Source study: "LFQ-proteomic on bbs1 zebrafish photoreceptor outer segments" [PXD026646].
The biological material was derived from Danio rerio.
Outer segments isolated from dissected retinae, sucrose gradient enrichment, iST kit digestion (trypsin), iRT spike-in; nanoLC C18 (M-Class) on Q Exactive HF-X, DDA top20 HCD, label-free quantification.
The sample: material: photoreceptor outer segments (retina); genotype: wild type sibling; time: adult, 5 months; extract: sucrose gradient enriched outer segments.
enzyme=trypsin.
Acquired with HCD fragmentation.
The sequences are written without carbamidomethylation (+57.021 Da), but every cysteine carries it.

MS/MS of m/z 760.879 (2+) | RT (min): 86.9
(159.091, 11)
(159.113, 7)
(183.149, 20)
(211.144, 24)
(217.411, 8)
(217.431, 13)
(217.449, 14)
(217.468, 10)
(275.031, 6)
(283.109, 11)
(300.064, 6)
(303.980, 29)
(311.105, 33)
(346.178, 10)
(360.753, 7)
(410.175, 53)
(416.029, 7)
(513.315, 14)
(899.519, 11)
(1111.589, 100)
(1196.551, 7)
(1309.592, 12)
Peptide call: M(+15.99)YVPDSLWPQIR (prob. 90%)
Modifications: oxidation on M1
Elemental formula: C70H105N17O19S
Bonds covered: 4 of 11
From protein: Delta-1-pyrroline-5-carboxylate dehydrogenase, mitochondrial (aldh4a1, Q7SY23)
Protein positions: 347-358
Protein's organism: Danio rerio
Order not shown by the fragments: M1-Y2, P4-D5, S6-W8, P9-R12
Matched peaks: 1111.589 y9 | 410.175 b3 | 311.105 b2 | 513.315 y4 | 899.519 y7 | 159.091 imm(W) | 283.109 a2 | 346.178 b3-CH4SO